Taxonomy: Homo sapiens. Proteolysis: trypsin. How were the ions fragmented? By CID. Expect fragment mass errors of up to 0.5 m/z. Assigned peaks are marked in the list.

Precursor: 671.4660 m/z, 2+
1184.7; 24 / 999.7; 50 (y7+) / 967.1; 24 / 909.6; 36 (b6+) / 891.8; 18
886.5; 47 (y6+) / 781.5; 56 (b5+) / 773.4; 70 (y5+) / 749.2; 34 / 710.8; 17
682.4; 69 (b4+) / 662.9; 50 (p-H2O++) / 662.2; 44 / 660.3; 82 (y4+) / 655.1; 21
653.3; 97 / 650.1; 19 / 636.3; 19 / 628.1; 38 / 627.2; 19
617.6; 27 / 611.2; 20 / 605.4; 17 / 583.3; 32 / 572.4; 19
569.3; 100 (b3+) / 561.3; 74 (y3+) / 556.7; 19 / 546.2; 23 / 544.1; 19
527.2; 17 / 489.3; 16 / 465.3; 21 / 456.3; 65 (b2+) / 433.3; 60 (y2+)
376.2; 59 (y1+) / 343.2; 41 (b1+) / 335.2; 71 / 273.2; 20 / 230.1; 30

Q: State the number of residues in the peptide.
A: 8 residues.

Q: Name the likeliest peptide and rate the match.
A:
- [TMT6plex]-LLLLVQGK[TMT6plex] (99%)

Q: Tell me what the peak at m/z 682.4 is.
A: For m/z 682.4, the assignment is b4+: the first 4 residues (LLLL), charge 1+.